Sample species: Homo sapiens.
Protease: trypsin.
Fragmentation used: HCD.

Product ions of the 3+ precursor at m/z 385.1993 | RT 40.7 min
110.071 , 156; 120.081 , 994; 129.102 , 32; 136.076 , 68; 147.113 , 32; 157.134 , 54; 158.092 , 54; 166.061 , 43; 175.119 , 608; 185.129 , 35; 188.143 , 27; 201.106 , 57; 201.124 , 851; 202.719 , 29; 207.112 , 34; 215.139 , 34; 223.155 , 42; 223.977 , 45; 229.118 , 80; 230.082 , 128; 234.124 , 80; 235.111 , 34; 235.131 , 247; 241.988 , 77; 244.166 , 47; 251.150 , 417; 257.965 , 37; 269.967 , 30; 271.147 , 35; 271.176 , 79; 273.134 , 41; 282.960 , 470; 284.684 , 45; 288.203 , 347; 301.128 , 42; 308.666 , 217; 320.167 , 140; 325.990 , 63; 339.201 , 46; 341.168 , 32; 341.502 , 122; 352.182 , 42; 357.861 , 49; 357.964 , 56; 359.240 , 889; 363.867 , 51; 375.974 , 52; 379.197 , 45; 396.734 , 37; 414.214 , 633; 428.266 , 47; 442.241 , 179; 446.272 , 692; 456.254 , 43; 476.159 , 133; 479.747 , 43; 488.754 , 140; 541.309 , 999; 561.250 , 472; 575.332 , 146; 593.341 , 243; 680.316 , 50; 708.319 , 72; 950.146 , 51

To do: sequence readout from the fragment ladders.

Neutral precursor mass: 1152.576 Da, from m/z 385.1993 at charge 3+.

From the C-terminus, the y series, with water plus one proton (19.018) as its origin:
y1 175.119: +156.101 = R
y2 288.203: +113.084 = L/I
y3 359.240: +71.037 = A
y4 446.272: +87.032 = S
y5 593.341: +147.069 = F
From the last y ion up to MH+: 560.24 = an unresolved gap

The b ladder begins at 1.007 (a proton) and is read from the N-terminus:
b2 251.150: +250.143 = possibly H + L/I
b3 414.214: +163.064 = Y
b4 561.250: +147.036 = M(+15.99)
b5 708.319: +147.069 = F

Combined: <gap 250.143>YM(ox)FSALR. These steps give only the mass of each gap. L stands for leucine or isoleucine, which have the same mass.

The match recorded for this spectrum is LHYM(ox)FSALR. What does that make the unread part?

250.143: LH, 250.143 by calculation
The whole peptide comes to 1152.575 Da, against 1152.576 measured.

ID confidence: 99%
What each peak is: F immonium at 120.081; y3 at 359.240; y4 at 446.272; b3 at 414.214; y1 at 175.119; b4 at 561.250; b2 at 251.150; y2 at 288.203; y5 at 593.341; H immonium at 110.071; y5-H2O at 575.332; y2-NH3 at 271.176; b5 at 708.319; Y immonium at 136.076; y1-NH3 at 158.092; internal AL-CO at 157.134; p-CH4SO+++ at 363.867; y4-H2O at 428.266; p-H2O+++ at 379.197; internal HY at 301.128; a2 at 223.155; internal HY-CO at 273.134; internal AL at 185.129